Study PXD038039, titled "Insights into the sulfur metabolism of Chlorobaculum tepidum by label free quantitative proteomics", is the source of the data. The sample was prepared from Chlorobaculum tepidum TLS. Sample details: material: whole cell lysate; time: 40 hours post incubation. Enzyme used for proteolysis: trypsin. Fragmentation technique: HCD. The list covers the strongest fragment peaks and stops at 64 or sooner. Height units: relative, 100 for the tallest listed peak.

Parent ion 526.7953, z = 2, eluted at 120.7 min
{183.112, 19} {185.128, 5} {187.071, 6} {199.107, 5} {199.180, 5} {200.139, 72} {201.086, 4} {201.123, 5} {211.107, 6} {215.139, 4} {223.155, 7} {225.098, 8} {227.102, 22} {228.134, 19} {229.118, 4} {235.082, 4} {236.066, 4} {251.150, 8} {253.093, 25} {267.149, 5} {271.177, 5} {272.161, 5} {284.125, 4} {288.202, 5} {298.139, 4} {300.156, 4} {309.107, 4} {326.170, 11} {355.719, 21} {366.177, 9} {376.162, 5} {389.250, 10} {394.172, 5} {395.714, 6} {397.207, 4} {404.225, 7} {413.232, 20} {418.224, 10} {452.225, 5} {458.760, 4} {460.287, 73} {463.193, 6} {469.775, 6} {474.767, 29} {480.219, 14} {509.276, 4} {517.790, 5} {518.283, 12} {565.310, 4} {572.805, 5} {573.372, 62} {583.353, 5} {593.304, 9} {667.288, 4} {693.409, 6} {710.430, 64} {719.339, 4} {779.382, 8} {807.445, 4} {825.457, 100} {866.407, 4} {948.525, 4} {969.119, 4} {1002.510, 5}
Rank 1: NIDHIATLR (99%)
PTMs: none | Molecular formula: C45H77N15O14 | Calculated mass: 1051.5774 Da | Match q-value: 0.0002 | Organism: Chlorobaculum tepidum | Neutral mass: 1051.576 Da | Peptide ends: one end was not made by the enzyme | Order taken from the database: L8-R9
Matched peaks: y7 = 825.457; y4 = 460.287; a2 = 200.139; y6 = 710.430; y5 = 573.372; internal-DH = 253.093; y6++ = 355.719; y7++ = 413.232; b2 = 228.134; b4 = 480.219; prec-NH3++ = 518.283; y3 = 389.250; b5 = 593.304; internal-IDH = 366.177; internal-HI = 251.150; internal-DH-CO = 225.098; y7-H2O++ = 404.225; internal-HI-CO = 223.155; b4-NH3 = 463.193; y8++ = 469.775; b2-NH3 = 211.107; y6-NH3 = 693.409; y2 = 288.202; a4 = 452.225; prec-H2O++ = 517.790; y2-NH3 = 271.177; internal-IA = 185.128; internal-ID-CO = 201.123; y7-H2O = 807.445; internal-TL = 215.139; a5 = 565.310; internal-ID = 229.118